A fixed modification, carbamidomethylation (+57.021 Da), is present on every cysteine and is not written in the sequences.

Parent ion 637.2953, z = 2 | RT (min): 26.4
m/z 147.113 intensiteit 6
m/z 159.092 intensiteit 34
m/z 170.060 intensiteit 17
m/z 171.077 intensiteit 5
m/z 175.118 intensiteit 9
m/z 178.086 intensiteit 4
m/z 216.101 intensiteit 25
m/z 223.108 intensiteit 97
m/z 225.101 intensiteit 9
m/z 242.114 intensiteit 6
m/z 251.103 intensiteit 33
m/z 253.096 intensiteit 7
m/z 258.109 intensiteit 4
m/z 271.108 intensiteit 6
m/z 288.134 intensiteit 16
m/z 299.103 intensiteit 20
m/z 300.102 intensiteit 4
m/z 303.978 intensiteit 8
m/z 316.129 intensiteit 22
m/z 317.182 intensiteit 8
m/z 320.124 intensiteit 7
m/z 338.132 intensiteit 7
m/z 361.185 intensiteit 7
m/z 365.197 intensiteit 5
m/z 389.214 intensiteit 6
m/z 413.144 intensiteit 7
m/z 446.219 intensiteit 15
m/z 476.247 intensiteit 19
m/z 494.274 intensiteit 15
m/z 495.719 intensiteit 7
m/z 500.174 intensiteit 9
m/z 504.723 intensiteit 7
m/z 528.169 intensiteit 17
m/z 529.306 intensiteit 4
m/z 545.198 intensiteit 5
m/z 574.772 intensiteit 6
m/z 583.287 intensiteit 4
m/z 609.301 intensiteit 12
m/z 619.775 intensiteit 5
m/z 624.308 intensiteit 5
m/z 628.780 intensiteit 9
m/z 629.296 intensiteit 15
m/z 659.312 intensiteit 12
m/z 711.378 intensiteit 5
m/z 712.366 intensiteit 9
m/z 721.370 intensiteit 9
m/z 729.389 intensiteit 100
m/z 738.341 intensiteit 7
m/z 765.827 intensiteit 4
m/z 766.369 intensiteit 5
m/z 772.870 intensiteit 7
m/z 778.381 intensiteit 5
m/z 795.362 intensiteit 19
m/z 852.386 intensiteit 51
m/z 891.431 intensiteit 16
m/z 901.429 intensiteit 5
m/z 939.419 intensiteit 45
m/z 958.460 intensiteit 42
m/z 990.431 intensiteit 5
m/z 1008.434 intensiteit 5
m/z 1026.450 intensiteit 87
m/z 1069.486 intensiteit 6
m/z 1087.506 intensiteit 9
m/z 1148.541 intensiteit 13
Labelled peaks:
147.113,y(1) +K
389.214,y(3) +NQ
476.247,y(4) +S
729.389,y(7) +PGV
365.197,y(7)²⁺
901.429,y(9) +GD
958.460,y(10) +G
1087.506,y(11) +E
316.129,b(2) +WE
545.198,b(5) +GGD
711.378,y(7)-H2O
712.366,y(7)-NH3
1069.486,y(11)-H2O
288.134,a(2)
628.780,parent-NH3²⁺
583.287,internal-PGVSNQ
159.092,imm. W
Plausible peptides: {"WEGGDPGVSNQK": "very high, 99%"}
PTMs: none; Calculated mass: 1272.5735 Da; Matched intensity: 30%; Backbone bonds with an ion: 7 of 11; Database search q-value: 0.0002; Measured neutral mass: 1272.576 Da; Stretches of unproven order: G4-D5, P6-V8, N10-Q11

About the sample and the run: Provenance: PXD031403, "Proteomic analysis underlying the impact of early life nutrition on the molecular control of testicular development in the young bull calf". Source organism: Bos taurus. Digested with trypsin. For these measurements the instrument was Q Exactive and fragmentation was done by HCD.